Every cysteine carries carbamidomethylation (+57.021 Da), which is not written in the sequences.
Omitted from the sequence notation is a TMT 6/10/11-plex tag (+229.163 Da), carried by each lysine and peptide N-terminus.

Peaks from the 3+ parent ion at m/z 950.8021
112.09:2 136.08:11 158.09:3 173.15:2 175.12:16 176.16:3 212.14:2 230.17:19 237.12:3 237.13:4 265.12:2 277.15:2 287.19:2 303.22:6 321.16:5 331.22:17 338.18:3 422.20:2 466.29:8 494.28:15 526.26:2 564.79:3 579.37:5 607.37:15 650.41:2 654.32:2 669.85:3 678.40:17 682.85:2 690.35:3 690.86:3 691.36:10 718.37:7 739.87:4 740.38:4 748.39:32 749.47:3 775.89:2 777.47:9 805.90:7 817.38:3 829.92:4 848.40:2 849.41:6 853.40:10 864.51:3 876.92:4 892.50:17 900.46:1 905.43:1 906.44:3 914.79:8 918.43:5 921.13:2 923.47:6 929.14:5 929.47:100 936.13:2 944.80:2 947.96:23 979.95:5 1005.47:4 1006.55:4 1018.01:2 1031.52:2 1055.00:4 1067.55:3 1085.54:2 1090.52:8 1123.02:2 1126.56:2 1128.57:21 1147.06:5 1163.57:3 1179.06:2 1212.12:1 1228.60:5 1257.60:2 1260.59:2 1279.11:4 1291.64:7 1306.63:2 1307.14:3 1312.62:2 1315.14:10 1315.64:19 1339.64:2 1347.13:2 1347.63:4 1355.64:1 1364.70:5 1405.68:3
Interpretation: TYLAVDGGM(ox)SDNPRPITYQSTYR (almost certain)
Mods: oxidation on M9 | Monoisotopic mass: 2849.3857 Da | Matched intensity: 76% | From protein: Diaminopimelate decarboxylase (lysA, Q31RM5) | Location: 343-365 | Species: Synechococcus elongatus | Observed mass: 2849.384 Da | Residues the ladder does not order: P13-R14, S20-T21
Labelled peaks:
Imm-R-NH3 112.09
Imm-Y 136.08
y1-NH3 158.09
y1 175.12
intact tag 230.17
int. TY-CO 237.12
int. TY 265.12
int. YL 277.15
a1 303.22
y2-NH3 321.16
b1 331.22
y2 338.18
y3-NH3 422.20
a2 466.29
b2 494.28
y4 526.26
y9(2+) 564.79
a3 579.37
b3 607.37
a4 650.41
y5 654.32
b4 678.40
y11-NH3(2+) 682.85
int. PITYQS 690.35
y11(2+) 691.36
y12-NH3(2+) 739.87
y12-NH3(2+)+i 740.38
y12(2+) 748.39
a5 749.47
b5 777.47
y13(2+) 805.90
y6 817.38
y14(2+) 849.41
b14-NH3(2+) 853.40
a6 864.51
b6 892.50
y7 918.43
parent-CH4SO(3+) 929.47
parent-H2O(3+) 944.80
y17-CH4SO(2+) 947.96
y17(2+) 979.95
b8 1006.55
y8 1031.52
y9 1128.57
y21-CH4SO(2+) 1147.06
y21(2+) 1179.06
y22-CH4SO(2+) 1228.60
y22(2+) 1260.59
b11-CH4SO 1291.64
b11 1355.64
y11-NH3 1364.70
b12-CH4SO 1405.68

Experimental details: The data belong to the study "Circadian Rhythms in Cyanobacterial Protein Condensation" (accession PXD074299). Derived from Synechococcus elongatus PCC 7942 = FACHB-805. Sample conditions: strain: PCC 7942; time: dawn; extract: soluble supernatant fraction. Digest: trypsin. Mass spectrometer Orbitrap Fusion Lumos, fragmentation HCD.